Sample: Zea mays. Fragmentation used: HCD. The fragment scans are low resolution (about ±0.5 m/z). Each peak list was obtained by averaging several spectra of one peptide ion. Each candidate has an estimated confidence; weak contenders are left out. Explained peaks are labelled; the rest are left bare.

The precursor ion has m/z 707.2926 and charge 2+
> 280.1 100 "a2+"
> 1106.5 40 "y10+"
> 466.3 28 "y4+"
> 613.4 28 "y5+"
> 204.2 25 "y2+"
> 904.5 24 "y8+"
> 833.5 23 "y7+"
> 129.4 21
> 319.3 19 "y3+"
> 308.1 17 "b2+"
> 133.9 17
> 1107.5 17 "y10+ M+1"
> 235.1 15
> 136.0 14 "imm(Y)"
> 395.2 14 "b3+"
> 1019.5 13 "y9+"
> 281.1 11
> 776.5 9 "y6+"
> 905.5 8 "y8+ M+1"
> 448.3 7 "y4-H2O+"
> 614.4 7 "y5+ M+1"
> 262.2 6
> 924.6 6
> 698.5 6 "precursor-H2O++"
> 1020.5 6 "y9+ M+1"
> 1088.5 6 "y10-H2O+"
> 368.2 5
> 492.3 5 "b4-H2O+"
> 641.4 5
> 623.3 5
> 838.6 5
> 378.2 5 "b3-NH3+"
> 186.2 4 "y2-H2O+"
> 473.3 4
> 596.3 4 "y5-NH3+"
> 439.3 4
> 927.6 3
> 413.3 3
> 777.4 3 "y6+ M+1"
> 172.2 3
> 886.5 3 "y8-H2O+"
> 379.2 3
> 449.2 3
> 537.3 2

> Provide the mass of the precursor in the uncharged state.
Take the m/z, subtract 1.00728, multiply what remains by 2, and you get 1412.571 Da.

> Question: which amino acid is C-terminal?
K, lysine.

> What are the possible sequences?
C[Carbamidomethyl]FSDAGYFFDGK, 99%

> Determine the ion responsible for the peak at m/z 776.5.
At m/z 776.5 the ion is y6+, which denotes the last 6 residues (YFFDGK), charge 1+.